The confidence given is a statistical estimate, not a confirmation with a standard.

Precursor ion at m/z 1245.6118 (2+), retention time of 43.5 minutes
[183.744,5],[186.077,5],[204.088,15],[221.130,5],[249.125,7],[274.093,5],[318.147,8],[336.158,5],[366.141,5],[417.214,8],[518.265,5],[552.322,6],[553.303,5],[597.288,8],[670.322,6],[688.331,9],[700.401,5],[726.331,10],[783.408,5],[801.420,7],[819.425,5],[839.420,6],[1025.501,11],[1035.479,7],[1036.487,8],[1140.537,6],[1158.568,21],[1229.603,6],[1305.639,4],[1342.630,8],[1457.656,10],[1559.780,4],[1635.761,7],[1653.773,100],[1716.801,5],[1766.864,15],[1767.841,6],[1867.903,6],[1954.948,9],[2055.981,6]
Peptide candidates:
1. TFSVTSTLPVDTTDWIEGETYK | near certain
Calculated mass: 2489.1850 Da; Precursor mass error: +9.7 ppm; Intensity explained: 64%; Backbone bonds with an ion: 14 of 21; Protein match: Immunoglobulin heavy constant epsilon (IGHE, A0A9L0S2W4); Position in protein: 281-302; Taxon: Equus caballus; Stretches of unproven order: T1-F2, P9-V10, G18-K22
Assigned peaks: 221.130 = a2, 249.125 = b2, 318.147 = b3-H2O, 336.158 = b3, 417.214 = b4-H2O, 518.265 = b5-H2O, 597.288 = y5, 726.331 = y6, 819.425 = b8-H2O, 839.420 = y7, 1025.501 = y8, 1140.537 = y9, 1342.630 = y11, 1457.656 = y12, 1635.761 = y14-H2O, 1653.773 = y14, 1766.864 = y15, 1867.903 = y16, 1954.948 = y17, 2055.981 = y18

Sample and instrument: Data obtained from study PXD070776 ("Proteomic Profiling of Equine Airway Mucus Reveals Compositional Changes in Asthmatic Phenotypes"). The biological source of the sample is Equus caballus. Alcian Blue precipitation of mucus from cell-free BALF, resolubilisation, dialysis, FASP with Lys-C/trypsin digestion, C18 StageTip desalting; nano-LC (PepMap C18, 50 cm) on Q Exactive HF, data-dependent top-15, label-free quantification. The sample: material: airway mucus from bronchoalveolar lavage fluid; extract: Alcian Blue precipitated mucus pellet, FASP tryptic digest. Enzyme used for proteolysis: trypsin. Fragmentation was carried out by HCD, with Q Exactive HF as the instrument.